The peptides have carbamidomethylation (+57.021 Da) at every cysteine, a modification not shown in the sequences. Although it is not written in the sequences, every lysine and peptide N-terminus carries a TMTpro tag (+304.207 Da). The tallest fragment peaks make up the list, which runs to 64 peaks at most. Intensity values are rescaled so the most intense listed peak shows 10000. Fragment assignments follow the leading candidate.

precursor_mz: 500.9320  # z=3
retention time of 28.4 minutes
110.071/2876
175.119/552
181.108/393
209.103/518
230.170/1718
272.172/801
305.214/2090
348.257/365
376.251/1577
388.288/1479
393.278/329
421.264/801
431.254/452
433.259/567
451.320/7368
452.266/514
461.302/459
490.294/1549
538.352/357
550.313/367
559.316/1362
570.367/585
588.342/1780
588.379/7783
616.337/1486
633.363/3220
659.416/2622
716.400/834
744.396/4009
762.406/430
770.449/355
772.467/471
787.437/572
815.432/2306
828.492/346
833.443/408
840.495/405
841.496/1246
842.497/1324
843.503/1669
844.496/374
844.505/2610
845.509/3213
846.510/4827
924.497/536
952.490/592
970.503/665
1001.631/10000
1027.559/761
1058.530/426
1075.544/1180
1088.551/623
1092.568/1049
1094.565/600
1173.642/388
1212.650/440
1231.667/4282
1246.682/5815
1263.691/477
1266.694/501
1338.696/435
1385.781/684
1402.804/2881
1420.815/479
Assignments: 451.320 = y1; 588.379 = y2; 659.416 = y3; 844.496 = y5; 376.251 = b1; 490.294 = b2; 570.367 = y2-H2O; 770.449 = y4-NH3; 1027.559 = y7-H3PO4; 559.316 = b3-H3PO4; 616.337 = b4-H3PO4; 744.396 = b5-H3PO4; 815.432 = b6-H3PO4; 952.490 = b7-H3PO4; 348.257 = a1; 110.071 = immonium H; 305.214 = tag ion
Leading candidate: ANS(ph)GQAHK
Confidence: 99%
Alternatives: nothing close
Elemental formula: C48[13C]14H104N15[15N]4O21P; Monoisotopic mass: 1499.7743 Da; Protein: Angiomotin-like protein 1 (Amotl1, Q9D4H4); Protein positions: 251-258; Protein's organism: Mus musculus

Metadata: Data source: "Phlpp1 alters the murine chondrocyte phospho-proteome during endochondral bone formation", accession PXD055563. In terms of species, the sample is from Mus musculus. The sample: material: chondrocytes; extract: phosphopeptide enriched (Fe-NTA); fraction: 08. Proteolytic enzyme: trypsin. The experiment used Orbitrap Fusion Lumos as its mass spectrometer.